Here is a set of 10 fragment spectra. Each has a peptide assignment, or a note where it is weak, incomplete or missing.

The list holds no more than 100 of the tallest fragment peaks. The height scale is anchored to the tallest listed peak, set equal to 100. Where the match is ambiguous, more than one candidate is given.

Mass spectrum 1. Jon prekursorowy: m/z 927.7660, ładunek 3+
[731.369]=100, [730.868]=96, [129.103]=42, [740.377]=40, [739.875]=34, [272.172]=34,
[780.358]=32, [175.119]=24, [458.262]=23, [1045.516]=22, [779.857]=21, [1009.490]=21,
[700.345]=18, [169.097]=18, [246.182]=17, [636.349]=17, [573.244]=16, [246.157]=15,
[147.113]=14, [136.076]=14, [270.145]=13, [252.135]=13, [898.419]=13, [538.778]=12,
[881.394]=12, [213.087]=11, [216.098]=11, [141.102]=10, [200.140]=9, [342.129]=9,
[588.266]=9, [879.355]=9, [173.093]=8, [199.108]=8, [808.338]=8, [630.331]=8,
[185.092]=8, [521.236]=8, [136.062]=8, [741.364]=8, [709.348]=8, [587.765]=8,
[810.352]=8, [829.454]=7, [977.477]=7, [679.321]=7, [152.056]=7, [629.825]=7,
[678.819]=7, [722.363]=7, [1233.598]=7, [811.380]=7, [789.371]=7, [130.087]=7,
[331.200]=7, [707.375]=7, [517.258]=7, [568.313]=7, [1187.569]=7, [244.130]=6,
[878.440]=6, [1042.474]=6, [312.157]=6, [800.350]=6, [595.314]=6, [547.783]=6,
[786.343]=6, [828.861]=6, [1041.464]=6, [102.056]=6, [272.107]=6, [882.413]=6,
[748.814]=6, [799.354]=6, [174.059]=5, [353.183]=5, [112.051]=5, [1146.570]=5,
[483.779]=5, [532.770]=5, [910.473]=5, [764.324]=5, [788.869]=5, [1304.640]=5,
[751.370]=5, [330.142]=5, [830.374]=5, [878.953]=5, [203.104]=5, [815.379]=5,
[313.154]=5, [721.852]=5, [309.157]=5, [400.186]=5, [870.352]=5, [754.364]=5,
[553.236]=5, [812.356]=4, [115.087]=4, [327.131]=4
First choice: (ac)-MENRPAS(ph)AKPATTASTPSQSSTPDVK, 90%
Peak assignments: 147.113 -> y1, 246.182 -> y2, 458.262 -> y4, 1045.516 -> y10, 1146.570 -> y11, 1233.598 -> y12, 1304.640 -> y13, 174.059 -> b1, 573.244 -> b4, 129.103 -> y1-H2O, 130.087 -> y1-NH3, 810.352 -> b7-H3PO4, 881.394 -> b8-H3PO4, 1009.490 -> b9-H3PO4, 102.056 -> E immonium

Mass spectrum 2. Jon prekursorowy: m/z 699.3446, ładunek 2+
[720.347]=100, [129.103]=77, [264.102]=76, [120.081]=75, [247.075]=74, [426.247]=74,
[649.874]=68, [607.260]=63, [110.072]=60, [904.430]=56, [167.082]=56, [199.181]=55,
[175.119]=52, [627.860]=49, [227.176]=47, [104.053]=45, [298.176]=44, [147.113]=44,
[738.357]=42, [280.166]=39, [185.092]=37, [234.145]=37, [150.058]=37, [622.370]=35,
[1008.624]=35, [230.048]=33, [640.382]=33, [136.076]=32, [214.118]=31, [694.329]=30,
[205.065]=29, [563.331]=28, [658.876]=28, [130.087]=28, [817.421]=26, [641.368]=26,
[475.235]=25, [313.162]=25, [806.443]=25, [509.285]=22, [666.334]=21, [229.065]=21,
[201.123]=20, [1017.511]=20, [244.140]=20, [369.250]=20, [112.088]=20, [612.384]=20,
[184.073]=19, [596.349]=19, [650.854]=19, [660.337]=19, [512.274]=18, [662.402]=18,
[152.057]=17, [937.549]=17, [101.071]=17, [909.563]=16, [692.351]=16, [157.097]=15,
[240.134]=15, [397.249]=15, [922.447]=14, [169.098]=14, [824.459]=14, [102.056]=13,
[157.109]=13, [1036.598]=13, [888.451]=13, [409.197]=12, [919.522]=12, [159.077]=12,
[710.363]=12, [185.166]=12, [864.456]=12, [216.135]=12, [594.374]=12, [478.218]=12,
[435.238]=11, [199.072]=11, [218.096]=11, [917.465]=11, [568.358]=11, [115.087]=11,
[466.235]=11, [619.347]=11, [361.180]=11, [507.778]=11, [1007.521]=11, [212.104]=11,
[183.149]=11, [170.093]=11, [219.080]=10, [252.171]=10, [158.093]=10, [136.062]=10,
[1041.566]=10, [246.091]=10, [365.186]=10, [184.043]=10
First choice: RSS(ph)ITIPSLVNM, 90% / RS(ph)SITIPSLVNM, 10%
Localization is not certain.
Peak assignments for the first candidate: 150.058 -> y1, 264.102 -> y2, 660.337 -> y6, 244.140 -> b2, 738.357 -> b6, 922.447 -> b8, 246.091 -> y2-H2O, 247.075 -> y2-NH3, 313.162 -> b3-H3PO4, 426.247 -> b4-H3PO4, 607.260 -> b5-H2O, 640.382 -> b6-H3PO4, 720.347 -> b6-H2O, 409.197 -> b7-H2O++, 824.459 -> b8-H3PO4, 904.430 -> b8-H2O, 937.549 -> b9-H3PO4, 1017.511 -> b9-H2O, 1036.598 -> b10-H3PO4, 710.363 -> a6, 280.166 -> internal IPS-H2O, 298.176 -> internal IPS, 104.053 -> M immonium, 112.088 -> R-NH3 immonium

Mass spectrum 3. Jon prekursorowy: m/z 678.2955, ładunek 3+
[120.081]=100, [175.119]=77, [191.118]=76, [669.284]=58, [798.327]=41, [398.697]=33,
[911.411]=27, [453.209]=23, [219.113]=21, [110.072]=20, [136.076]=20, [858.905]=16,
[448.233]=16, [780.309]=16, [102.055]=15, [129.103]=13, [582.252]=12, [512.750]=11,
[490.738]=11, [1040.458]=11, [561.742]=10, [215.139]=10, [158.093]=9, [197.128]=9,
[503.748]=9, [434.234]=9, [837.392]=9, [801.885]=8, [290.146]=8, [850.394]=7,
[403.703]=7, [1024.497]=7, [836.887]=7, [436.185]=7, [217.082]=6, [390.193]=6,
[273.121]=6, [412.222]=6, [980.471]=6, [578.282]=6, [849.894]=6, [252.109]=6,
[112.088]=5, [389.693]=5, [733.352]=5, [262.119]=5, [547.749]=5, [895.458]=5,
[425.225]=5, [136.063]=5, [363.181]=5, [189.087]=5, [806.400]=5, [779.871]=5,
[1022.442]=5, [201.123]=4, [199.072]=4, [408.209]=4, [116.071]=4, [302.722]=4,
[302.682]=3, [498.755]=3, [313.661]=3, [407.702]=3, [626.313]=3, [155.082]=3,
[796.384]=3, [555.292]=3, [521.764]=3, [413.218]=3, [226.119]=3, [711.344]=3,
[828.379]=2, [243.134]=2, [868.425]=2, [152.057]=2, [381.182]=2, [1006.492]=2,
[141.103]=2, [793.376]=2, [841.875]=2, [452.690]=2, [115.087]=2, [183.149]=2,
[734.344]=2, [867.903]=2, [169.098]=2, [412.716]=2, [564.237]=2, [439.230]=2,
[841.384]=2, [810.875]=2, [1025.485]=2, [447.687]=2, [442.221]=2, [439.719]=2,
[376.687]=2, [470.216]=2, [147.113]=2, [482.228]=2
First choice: AFNHRTS(ph)VEIESEYDR, 55% / AFNHRT(ph)SVEIESEYDR, 40%
Localization is not certain.
Peak assignments for the first candidate: 175.119 -> y1, 290.146 -> y2, 453.209 -> y3, 582.252 -> y4, 669.284 -> y5, 798.327 -> y6, 911.411 -> y7, 1040.458 -> y8, 219.113 -> b2, 470.216 -> b4, 626.313 -> b5, 313.661 -> b5++, 447.687 -> b7++, 561.742 -> b9++, 158.093 -> y1-NH3, 273.121 -> y2-NH3, 436.185 -> y3-NH3, 564.237 -> y4-H2O, 780.309 -> y6-H2O, 1022.442 -> y8-H2O, 733.352 -> y12-H3PO4++, 801.885 -> y13-H3PO4++, 858.905 -> y14-H3PO4++, 796.384 -> b7-H3PO4, 398.697 -> b7-H3PO4++, 895.458 -> b8-H3PO4, 448.233 -> b8-H3PO4++, 1024.497 -> b9-H3PO4, 512.750 -> b9-H3PO4++, 191.118 -> a2, 442.221 -> a4, 189.087 -> internal ES-CO, 199.072 -> internal ES-H2O, 215.139 -> internal EI-CO, 217.082 -> internal ES, 243.134 -> internal EI, 252.109 -> internal NH, 262.119 -> internal FN, 408.209 -> internal NHR, 102.055 -> E immonium, 110.072 -> H immonium, 112.088 -> R-NH3 immonium, 120.081 -> F immonium, 136.076 -> Y immonium

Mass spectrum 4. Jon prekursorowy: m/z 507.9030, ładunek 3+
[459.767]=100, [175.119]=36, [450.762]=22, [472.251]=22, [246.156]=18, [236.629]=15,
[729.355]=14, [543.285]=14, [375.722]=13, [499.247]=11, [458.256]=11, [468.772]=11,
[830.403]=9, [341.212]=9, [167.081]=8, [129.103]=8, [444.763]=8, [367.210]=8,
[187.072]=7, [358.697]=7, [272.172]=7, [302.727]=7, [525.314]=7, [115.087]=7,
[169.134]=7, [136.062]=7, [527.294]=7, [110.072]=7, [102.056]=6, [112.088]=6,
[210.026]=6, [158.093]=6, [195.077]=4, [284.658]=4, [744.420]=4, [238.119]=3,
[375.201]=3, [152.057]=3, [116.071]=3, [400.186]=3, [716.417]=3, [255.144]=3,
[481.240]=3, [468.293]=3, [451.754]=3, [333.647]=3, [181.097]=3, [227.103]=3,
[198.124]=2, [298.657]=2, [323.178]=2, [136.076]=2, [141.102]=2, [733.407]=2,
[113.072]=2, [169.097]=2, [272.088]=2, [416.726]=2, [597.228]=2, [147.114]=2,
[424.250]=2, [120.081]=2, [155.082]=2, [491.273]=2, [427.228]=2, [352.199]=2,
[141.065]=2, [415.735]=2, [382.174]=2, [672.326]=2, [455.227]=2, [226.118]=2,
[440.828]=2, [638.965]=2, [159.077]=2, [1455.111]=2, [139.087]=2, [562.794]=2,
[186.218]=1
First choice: SDS(ph)KVPVGEAPEAR, 60% / S(ph)DSKVPVGEAPEAR, 35%
Localization is not certain.
Peak assignments for the first candidate: 175.119 -> y1, 246.156 -> y2, 375.201 -> y3, 472.251 -> y4, 236.629 -> y4++, 543.285 -> y5, 672.326 -> y6, 729.355 -> y7, 597.228 -> b5, 158.093 -> y1-NH3, 455.227 -> y4-NH3, 272.088 -> b3-H3PO4, 400.186 -> b4-H3PO4, 499.247 -> b5-H3PO4, 298.657 -> b6-H3PO4++, 102.056 -> E immonium, 112.088 -> R-NH3 immonium

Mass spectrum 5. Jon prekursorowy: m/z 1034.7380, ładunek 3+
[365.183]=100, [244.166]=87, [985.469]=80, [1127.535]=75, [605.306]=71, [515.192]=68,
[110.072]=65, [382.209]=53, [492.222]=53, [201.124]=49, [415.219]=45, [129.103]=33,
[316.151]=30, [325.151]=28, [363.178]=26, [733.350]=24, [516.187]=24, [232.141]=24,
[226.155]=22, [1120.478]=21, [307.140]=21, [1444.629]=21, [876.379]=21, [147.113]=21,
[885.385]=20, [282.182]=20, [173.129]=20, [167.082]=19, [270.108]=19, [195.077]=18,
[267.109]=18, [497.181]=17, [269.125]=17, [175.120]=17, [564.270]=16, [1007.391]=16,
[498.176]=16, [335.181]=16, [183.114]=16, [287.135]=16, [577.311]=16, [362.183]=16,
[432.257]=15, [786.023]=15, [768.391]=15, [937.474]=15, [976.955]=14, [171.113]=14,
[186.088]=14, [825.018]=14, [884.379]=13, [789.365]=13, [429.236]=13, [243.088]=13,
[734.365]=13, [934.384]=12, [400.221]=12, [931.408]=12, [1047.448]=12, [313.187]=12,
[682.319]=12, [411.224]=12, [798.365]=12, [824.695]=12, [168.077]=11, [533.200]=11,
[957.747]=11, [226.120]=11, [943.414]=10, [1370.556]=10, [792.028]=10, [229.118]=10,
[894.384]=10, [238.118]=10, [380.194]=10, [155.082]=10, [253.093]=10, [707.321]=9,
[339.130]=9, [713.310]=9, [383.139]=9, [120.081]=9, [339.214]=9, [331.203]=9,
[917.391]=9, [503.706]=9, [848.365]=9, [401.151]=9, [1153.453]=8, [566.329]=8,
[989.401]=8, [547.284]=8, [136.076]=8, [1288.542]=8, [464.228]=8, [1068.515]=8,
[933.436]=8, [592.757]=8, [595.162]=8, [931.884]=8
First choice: QGTMDPGAHELPGS(ph)DTEDHYSDAISS(ph)PK, 40% / QGTMDPGAHELPGSDT(ph)EDHYSDAISS(ph)PK, 30% / QGTMDPGAHELPGS(ph)DTEDHYSDAIS(ph)SPK, 10% / QGTMDPGAHELPGSDT(ph)EDHYSDAIS(ph)SPK, 10%
Localization is not certain.
Peak assignments for the first candidate: 147.113 -> y1, 244.166 -> y2, 682.319 -> y6, 884.379 -> y8, 1047.448 -> y9, 592.757 -> y10++, 186.088 -> b2, 287.135 -> b3, 533.200 -> b5, 1153.453 -> b21++, 129.103 -> y1-H2O, 226.155 -> y2-H2O, 313.187 -> y3-H3PO4, 400.221 -> y4-H3PO4, 934.384 -> y17-H3PO4++, 168.077 -> b2-H2O, 269.125 -> b3-H2O, 270.108 -> b3-NH3, 401.151 -> b4-NH3, 515.192 -> b5-H2O, 1007.391 -> b10-NH3, 503.706 -> b10-H2O++, 1120.478 -> b11-NH3, 226.120 -> internal PGA, 362.183 -> internal HEL-H2O, 363.178 -> internal PGAH, 380.194 -> internal HEL, 492.222 -> internal PGAHE, 605.306 -> internal PGAHEL, 110.072 -> H immonium, 136.076 -> Y immonium

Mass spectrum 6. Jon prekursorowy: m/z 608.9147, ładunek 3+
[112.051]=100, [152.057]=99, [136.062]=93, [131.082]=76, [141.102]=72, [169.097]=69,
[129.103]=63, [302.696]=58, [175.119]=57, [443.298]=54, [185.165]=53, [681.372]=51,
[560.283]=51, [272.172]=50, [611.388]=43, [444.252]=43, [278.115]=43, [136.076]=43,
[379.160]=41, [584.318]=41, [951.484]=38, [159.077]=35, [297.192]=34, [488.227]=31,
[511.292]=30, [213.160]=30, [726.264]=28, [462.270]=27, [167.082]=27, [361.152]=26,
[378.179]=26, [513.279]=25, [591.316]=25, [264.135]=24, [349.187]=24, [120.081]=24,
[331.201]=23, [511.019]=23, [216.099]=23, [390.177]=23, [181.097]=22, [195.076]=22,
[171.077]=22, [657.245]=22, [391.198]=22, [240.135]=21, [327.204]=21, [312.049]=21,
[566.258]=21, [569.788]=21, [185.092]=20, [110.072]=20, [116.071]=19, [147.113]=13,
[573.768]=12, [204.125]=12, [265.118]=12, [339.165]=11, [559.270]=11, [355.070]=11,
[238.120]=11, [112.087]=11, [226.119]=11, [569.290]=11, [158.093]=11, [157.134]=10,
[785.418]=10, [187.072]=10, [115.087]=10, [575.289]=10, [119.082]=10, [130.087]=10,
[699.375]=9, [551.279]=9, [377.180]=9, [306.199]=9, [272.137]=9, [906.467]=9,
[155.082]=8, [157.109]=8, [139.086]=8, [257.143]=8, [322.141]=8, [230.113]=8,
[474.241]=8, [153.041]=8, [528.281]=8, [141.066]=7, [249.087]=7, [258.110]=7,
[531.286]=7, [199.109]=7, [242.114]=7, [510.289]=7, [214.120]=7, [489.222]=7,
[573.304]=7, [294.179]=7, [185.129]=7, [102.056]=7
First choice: RDS(ph)FASSTNPAS(ph)PTAR, 90%
Peak assignments: 175.119 -> y1, 444.252 -> y4, 390.177 -> y7++, 272.137 -> b2, 657.245 -> b5, 157.109 -> y1-H2O, 158.093 -> y1-NH3, 214.120 -> y4-NH3++, 513.279 -> y5-H3PO4, 257.143 -> y5-H3PO4++, 584.318 -> y6-H3PO4, 681.372 -> y7-H3PO4, 488.227 -> b4-H3PO4, 559.270 -> b5-H3PO4, 726.264 -> b6-H2O, 112.087 -> R-NH3 immonium, 120.081 -> F immonium

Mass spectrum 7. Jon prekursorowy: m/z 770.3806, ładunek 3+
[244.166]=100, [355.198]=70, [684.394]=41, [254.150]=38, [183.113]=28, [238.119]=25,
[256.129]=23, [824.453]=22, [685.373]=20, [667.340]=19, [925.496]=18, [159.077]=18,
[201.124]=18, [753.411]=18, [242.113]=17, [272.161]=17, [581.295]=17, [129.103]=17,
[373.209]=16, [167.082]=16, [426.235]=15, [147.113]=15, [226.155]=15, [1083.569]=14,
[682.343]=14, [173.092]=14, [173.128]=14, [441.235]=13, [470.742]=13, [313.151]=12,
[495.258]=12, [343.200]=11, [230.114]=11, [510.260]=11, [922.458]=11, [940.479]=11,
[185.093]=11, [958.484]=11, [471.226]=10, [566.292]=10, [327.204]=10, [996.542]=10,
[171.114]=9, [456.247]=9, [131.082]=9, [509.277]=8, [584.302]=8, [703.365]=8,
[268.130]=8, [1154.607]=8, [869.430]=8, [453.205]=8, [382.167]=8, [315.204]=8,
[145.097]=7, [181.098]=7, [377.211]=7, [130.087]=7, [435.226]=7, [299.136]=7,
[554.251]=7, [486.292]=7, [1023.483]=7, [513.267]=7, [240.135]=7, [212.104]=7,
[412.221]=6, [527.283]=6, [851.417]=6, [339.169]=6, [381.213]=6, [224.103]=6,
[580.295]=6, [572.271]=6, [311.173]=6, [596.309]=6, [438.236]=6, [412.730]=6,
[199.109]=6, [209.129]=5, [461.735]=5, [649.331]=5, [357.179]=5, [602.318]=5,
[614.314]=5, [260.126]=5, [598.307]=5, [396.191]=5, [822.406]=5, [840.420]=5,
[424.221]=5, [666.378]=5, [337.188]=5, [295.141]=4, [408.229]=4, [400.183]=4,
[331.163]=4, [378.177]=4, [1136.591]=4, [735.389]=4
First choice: LSAASTATPSAVASATAS(ph)PTLEPK, 99%
Peak assignments: 147.113 -> y1, 244.166 -> y2, 373.209 -> y3, 486.292 -> y4, 684.394 -> y6, 1023.483 -> y9, 201.124 -> b2, 272.161 -> b3, 343.200 -> b4, 602.318 -> b7, 703.365 -> b8, 958.484 -> b11, 129.103 -> y1-H2O, 130.087 -> y1-NH3, 226.155 -> y2-H2O, 355.198 -> y3-H2O, 666.378 -> y6-H2O, 753.411 -> y7-H3PO4, 377.211 -> y7-H3PO4++, 824.453 -> y8-H3PO4, 412.730 -> y8-H3PO4++, 453.205 -> y8-NH3++, 925.496 -> y9-H3PO4, 996.542 -> y10-H3PO4, 1083.569 -> y11-H3PO4, 1154.607 -> y12-H3PO4, 183.113 -> b2-H2O, 254.150 -> b3-H2O, 412.221 -> b5-H2O, 513.267 -> b6-H2O, 584.302 -> b7-H2O, 869.430 -> b10-H2O, 940.479 -> b11-H2O, 173.128 -> a2, 315.204 -> a4, 131.082 -> internal SA-CO, 145.097 -> internal TA-CO, 159.077 -> internal SA, 167.082 -> internal PS-H2O, 171.114 -> internal AV, 173.092 -> internal TA, 181.098 -> internal TP-H2O, 185.093 -> internal PS, 199.109 -> internal TP, 212.104 -> internal SAA-H2O, 230.114 -> internal SAA, 238.119 -> internal PSA-H2O, 242.113 -> internal AST-H2O, 256.129 -> internal PSA, 260.126 -> internal AST, 331.163 -> internal AAST, 357.179 -> internal ATPS, 426.235 -> internal PSAVA, 441.235 -> internal PTLE

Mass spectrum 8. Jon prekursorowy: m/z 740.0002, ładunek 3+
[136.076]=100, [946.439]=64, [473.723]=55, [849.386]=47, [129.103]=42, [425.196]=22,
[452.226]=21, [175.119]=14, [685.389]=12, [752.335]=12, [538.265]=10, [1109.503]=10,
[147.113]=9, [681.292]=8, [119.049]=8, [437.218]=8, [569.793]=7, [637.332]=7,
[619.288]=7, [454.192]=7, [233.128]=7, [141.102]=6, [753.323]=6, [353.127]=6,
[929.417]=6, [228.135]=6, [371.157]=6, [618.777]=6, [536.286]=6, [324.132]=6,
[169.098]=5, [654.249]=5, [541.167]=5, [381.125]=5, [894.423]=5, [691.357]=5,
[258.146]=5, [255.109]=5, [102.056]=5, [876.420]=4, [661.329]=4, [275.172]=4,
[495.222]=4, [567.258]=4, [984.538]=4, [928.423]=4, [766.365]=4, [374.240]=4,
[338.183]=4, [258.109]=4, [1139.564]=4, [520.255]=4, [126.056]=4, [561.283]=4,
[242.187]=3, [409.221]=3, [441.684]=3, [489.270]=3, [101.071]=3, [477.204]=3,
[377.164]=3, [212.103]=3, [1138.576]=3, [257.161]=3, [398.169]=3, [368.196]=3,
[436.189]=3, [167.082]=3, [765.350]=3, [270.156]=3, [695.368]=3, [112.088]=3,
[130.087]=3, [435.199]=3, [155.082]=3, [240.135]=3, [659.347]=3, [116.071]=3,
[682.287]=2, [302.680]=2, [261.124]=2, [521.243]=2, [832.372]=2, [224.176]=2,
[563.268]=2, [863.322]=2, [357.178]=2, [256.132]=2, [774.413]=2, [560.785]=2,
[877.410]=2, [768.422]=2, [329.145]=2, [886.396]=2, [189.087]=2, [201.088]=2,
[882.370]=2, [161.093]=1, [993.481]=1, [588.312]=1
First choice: TSS(ph)ANIVEAGVYPPANDNYR, 85% / TS(ph)SANIVEAGVYPPANDNYR, 10%
Localization is not certain.
Peak assignments for the first candidate: 175.119 -> y1, 338.183 -> y2, 452.226 -> y3, 567.258 -> y4, 681.292 -> y5, 752.335 -> y6, 849.386 -> y7, 425.196 -> y7++, 946.439 -> y8, 473.723 -> y8++, 189.087 -> b2, 541.167 -> b5, 654.249 -> b6, 753.323 -> b7, 882.370 -> b8, 435.199 -> y3-NH3, 928.423 -> y8-H2O, 929.417 -> y8-NH3, 258.109 -> b3-H3PO4, 329.145 -> b4-H3PO4, 161.093 -> a2, 1109.503 -> prec++, 141.102 -> internal PA-CO, 169.098 -> internal PA, 201.088 -> internal EA, 228.135 -> internal NI, 233.128 -> internal YP-CO, 261.124 -> internal YP, 357.178 -> internal VEAG, 398.169 -> internal PAND, 495.222 -> internal PPAND, 102.056 -> E immonium, 112.088 -> R-NH3 immonium, 136.076 -> Y immonium

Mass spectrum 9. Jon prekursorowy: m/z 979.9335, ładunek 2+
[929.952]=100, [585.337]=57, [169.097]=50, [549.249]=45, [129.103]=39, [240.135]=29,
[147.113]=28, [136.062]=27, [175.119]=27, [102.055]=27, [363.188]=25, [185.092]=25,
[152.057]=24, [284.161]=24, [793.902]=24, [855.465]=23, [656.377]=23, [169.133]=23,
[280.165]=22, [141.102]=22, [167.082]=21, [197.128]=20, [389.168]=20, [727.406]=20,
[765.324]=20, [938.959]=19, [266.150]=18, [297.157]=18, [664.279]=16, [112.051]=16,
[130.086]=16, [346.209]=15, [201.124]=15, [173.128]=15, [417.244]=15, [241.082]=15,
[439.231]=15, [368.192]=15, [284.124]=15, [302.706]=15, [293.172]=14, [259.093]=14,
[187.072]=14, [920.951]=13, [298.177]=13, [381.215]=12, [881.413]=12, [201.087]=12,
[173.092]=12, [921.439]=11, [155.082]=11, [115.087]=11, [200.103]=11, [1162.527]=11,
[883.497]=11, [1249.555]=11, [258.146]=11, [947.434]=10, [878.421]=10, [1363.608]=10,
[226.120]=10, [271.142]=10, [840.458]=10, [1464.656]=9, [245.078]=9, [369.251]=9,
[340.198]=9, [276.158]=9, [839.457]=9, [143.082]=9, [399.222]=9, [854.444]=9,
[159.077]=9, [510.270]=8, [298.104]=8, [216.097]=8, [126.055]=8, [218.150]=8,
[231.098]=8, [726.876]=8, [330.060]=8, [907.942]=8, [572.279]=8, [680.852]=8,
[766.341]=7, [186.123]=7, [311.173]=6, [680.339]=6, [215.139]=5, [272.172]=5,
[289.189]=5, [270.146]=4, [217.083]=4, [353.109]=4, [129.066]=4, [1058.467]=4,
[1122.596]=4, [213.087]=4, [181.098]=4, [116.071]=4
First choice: VPSLTNSSQS(ph)ITDGESEK, 70% / VPSLTNSS(ph)QSITDGESEK, 20% / VPSLTNS(ph)SQSITDGESEK, 5%
Localization is not certain.
Peak assignments for the first candidate: 147.113 -> y1, 276.158 -> y2, 363.188 -> y3, 549.249 -> y5, 664.279 -> y6, 765.324 -> y7, 878.421 -> y8, 197.128 -> b2, 284.161 -> b3, 129.103 -> y1-H2O, 130.086 -> y1-NH3, 258.146 -> y2-H2O, 947.434 -> y9-H3PO4, 1162.527 -> y11-H3PO4, 1249.555 -> y12-H3PO4, 1363.608 -> y13-H3PO4, 1464.656 -> y14-H3PO4, 881.413 -> y17-H3PO4++, 266.150 -> b3-H2O, 169.133 -> a2, 280.165 -> internal PSL-H2O, 298.177 -> internal PSL, 399.222 -> internal PSLT, 102.055 -> E immonium

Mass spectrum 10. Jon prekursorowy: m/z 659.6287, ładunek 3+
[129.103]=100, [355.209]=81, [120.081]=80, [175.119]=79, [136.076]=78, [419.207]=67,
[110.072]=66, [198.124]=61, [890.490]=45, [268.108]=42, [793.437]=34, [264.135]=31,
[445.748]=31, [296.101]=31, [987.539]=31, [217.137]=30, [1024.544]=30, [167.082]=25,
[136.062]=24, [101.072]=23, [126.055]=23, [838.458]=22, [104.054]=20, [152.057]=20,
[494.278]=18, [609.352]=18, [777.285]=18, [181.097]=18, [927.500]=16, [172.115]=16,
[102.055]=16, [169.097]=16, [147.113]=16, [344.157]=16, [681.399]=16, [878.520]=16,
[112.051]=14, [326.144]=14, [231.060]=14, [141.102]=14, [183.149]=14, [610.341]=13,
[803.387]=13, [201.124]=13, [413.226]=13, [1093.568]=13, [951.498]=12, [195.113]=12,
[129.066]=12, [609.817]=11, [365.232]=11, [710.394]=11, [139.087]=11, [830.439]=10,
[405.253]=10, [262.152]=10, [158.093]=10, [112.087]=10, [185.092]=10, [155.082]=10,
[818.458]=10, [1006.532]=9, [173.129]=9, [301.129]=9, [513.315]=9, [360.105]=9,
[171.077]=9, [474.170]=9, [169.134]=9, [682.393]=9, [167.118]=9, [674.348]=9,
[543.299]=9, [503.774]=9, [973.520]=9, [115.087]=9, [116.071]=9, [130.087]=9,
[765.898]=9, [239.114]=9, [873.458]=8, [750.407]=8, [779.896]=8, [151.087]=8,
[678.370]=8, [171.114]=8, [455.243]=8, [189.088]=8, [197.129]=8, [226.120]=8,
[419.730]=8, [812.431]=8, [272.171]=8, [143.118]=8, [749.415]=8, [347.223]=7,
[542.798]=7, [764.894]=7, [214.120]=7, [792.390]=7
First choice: S(ph)STM(ox)GADFPPPPSPHSLR, 40% / SS(ph)TM(ox)GADFPPPPSPHSLR, 25% / SST(ph)M(ox)GADFPPPPSPHSLR, 25%
Localization is not certain.
Peak assignments for the first candidate: 175.119 -> y1, 609.352 -> y5, 793.437 -> y7, 890.490 -> y8, 445.748 -> y8++, 987.539 -> y9, 494.278 -> y9++, 542.798 -> y10++, 158.093 -> y1-NH3, 678.370 -> y6-H2O, 873.458 -> y8-NH3, 419.207 -> internal PSPH, 104.054 -> M immonium, 110.072 -> H immonium, 112.087 -> R-NH3 immonium, 120.081 -> F immonium, 543.299 -> y10++ isotope

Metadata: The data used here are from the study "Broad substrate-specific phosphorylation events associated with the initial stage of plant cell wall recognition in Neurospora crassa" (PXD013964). Organism(s): Neurospora crassa. The protein sample was treated with trypsin for digestion. Run on Q Exactive.